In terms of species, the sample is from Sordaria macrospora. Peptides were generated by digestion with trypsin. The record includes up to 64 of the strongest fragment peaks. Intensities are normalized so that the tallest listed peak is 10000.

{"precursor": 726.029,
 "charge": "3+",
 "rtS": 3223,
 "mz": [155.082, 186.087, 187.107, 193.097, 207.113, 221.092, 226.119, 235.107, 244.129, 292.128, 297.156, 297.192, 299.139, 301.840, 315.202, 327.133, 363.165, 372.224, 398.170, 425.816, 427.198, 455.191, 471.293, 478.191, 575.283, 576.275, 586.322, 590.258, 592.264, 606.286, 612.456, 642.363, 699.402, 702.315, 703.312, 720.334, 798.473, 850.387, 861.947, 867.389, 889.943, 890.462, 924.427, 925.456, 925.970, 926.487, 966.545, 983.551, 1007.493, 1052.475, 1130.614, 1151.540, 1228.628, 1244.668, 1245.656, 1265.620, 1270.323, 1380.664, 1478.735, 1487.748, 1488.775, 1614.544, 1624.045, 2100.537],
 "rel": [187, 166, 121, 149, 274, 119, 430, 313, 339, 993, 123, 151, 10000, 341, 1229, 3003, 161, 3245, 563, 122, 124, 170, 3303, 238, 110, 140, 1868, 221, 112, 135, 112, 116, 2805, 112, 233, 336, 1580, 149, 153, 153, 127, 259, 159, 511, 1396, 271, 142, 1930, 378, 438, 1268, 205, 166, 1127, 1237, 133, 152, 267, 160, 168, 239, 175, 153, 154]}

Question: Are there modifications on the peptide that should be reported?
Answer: No, there is none to report.

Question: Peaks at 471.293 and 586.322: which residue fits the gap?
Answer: It works out to 115.029, which fits aspartate (D) (residue mass 115.027).

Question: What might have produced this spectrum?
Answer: YYAGYADKNFGQVIDVGPAK - 0.99

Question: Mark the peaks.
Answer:
- 315.20: y3 +PAK
- 372.22: y4 +G
- 471.29: y5 +V
- 586.32: y6 +D
- 699.40: y7 +I
- 798.47: y8 +V
- 983.55: y10 +GQ
- 1130.61: y11 +F
- 1244.67: y12 +N
- 327.13: b2 +YY
- 398.17: b3 +A
- 455.19: b4 +G
- 297.19: y3-H2O
- 299.14: a2
- 427.20: a4
- 155.08: GP internal
- 186.09: GQ internal
- 193.10: GY-CO internal
- 207.11: YA-CO internal
- 221.09: GY internal
- 226.12: GPA internal
- 235.11: YA internal
- 244.13: DK internal
- 292.13: YAG internal
- 363.17: AGYA internal

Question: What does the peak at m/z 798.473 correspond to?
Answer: Assignment for m/z 798.473: y8, i.e. the last 8 residues (VIDVGPAK), charge 1+.

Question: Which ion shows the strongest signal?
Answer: It is a2 at m/z 299.139: the first 2 residues (YY), charge 1+, minus CO.